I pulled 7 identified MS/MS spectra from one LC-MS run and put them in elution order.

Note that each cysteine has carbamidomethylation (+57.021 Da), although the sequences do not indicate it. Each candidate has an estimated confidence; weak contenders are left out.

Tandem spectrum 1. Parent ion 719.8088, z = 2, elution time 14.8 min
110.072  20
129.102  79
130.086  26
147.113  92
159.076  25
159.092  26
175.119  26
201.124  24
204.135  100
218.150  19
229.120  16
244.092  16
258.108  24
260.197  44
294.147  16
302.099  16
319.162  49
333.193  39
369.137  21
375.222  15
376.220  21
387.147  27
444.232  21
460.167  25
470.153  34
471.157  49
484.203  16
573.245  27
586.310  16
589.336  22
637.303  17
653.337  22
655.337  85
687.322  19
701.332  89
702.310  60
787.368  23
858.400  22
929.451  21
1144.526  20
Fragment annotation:
- y1, 175.119
- y8, 787.368
- y9, 858.400
- y10, 929.451
- y12, 1144.526
Possible identities:
* M[Oxidation]M[Oxidation]SQAAGGSNEAPR (confidence 90%)
Bonds covered: 5 of 13 | Protein match: Probable replication factor A 73 kDa subunit (rpa-1, Q19537) | Order not fixed by the main ion series: S3-Q4, G7-P13

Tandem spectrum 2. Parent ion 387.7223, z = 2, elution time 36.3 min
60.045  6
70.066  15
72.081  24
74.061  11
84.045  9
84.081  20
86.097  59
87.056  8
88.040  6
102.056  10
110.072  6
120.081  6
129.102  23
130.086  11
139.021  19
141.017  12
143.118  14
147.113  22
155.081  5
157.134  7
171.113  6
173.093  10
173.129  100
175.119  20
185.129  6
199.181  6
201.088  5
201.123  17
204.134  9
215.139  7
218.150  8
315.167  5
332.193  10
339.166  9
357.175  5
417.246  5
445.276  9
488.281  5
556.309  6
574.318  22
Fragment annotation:
- a2, 173.129
- imm(L/I), 86.097
- y1-H2O, 129.102
- y1, 147.113
- y5, 574.318
- imm(K-NH3), 84.081
- b2, 201.123
- y1-NH3, 130.086
- imm(E), 102.056
- y3, 332.193
- int. ELN-H2O, 339.166
- y4, 445.276
- imm(E-H2O), 84.045
- y2, 218.150
- imm(N), 87.056
- y5-H2O, 556.309
- a1, 60.045
- y3-NH3, 315.167
- int. ELN, 357.175
Possible identities:
* SLELNAK (confidence 85%)
* TVELQGK (confidence 10%)
Another sequence also explains some of the peaks.
Bonds covered: 5 of 6 | Protein match: Myosin-1 (myo-1, P02567) | Order not fixed by the main ion series: S1-L2

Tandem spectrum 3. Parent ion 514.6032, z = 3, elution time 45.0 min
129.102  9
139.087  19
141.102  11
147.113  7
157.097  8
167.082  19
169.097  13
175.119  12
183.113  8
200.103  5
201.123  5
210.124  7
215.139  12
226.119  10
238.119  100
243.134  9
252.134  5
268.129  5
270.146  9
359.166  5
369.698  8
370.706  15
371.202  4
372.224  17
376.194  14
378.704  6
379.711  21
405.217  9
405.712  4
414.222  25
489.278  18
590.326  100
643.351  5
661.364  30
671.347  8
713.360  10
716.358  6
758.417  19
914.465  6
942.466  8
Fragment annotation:
- y3, 372.224
- b6, 713.360
- y1-H2O, 129.102
- y1, 147.113
- y7, 716.358
- b2, 200.103
Possible identities:
* AQIRDELGESAPQK (confidence 90%)
Bonds covered: 5 of 13 | Protein match: Brix domain-containing protein F44G4.1 (F44G4.1, P54073) | Order not fixed by the main ion series: A1-Q2, I3-E6, G8-A11, P12-Q13

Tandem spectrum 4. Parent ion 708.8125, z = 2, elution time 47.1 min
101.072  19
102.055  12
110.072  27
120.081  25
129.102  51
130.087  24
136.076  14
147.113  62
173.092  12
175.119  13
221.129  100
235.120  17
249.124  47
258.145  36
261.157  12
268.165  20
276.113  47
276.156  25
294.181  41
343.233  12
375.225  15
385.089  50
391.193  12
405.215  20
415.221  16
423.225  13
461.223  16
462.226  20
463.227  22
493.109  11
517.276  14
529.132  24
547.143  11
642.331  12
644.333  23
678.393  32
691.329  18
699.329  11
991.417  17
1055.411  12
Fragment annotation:
- a2, 221.129
- y1, 147.113
- y1-H2O, 129.102
- b2, 249.124
- imm(F), 120.081
- y1-NH3, 130.087
- imm(Q), 101.072
- y9-CH4SO, 991.417
- y5, 517.276
- imm(E), 102.055
- y9, 1055.411
Possible identities:
* TFIDM[Oxidation]EM[Oxidation]GQNAK (confidence 90%)
Bonds covered: 4 of 11 | Protein match: Probable glycerol-3-phosphate dehydrogenase, mitochondrial (gpdh-3, P90795) | Order not fixed by the main ion series: T1-F2, D4-M7, G8-A11

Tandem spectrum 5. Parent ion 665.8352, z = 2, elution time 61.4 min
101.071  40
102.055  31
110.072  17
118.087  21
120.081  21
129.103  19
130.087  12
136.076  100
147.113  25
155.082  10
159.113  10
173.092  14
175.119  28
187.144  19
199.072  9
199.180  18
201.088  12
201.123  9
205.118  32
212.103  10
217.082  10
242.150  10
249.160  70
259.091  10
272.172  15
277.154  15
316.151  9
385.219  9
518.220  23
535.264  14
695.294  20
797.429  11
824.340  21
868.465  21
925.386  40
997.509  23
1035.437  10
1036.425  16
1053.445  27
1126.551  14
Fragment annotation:
- y2, 205.118
- imm(E), 102.055
- b10, 997.509
- b9, 868.465
- y1, 118.087
- a2, 199.180
- b11, 1126.551
- b8, 797.429
- y3-H2O, 316.151
Possible identities:
* LLGRDGNAAEESV (confidence 90%)
Bonds covered: 5 of 12 | Protein match: GDP-fucose transporter (nstp-10, Q968A5) | Order not fixed by the main ion series: L1-A8

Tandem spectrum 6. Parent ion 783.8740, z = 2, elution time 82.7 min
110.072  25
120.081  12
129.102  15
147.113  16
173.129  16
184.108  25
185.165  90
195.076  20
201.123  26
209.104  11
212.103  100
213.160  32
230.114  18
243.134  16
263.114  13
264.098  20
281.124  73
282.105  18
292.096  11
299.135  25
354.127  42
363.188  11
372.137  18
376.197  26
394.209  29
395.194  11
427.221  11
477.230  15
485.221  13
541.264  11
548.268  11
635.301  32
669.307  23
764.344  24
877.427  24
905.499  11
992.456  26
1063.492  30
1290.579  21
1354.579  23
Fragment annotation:
- a2, 185.165
- b2, 213.160
- y6, 635.301
- y10, 1063.492
- y9, 992.456
- y8, 877.427
- y7, 764.344
- y13, 1354.579
- y13-CH4SO, 1290.579
- y1, 147.113
- y4, 477.230
- y1-H2O, 129.102
- int. GSM[Oxidation], 292.096
- y5, 548.268
- y3, 363.188
Possible identities:
* LVGSM[Oxidation]ADLESANSEK (confidence 99%)
Bonds covered: 10 of 14 | Protein match: Si:ch211-1a19.3 (CELE_T20F10.2, O18092) | Order not fixed by the main ion series: L1-V2, G3-M5, S13-E14

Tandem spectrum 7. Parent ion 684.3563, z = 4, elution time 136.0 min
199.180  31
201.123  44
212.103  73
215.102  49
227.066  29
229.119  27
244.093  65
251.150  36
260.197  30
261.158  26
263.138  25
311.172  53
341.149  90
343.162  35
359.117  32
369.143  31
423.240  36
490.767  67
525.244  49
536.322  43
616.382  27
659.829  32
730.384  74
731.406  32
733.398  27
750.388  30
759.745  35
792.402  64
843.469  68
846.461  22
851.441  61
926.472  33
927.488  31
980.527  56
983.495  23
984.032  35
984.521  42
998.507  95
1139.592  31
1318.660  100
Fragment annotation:
- y11, 1318.660
- int. PNV, 311.172
- b2, 215.102
- y20^3, 759.745
- b3, 343.162
- y17^2, 984.032
- y11^2, 659.829
- y6, 731.406
- int. DQD, 359.117
- y16^2, 927.488
- y2, 260.197
- y5, 616.382
- y8, 983.495
Possible identities:
* VDQDPNVITAHLIPHTHDDLGWIK (confidence 90%)
Bonds covered: 10 of 23 | Protein match: Alpha-mannosidase (aman-1, Q20829) | Order not fixed by the main ion series: V1-D2, P5-V7, T9-I13, P14-T16, H17-D18, L20-W22, I23-K24

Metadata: Species listed for the study: Caenorhabditis elegans and Homo sapiens. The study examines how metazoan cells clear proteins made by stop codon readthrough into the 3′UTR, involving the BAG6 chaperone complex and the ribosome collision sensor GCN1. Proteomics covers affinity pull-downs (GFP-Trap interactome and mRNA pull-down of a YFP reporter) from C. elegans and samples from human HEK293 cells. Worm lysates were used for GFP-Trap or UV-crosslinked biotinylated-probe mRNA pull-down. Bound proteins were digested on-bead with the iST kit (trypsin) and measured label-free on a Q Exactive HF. The enzyme used for digestion was trypsin. Peptides were fragmented with HCD and the spectra were recorded on Q Exactive HF.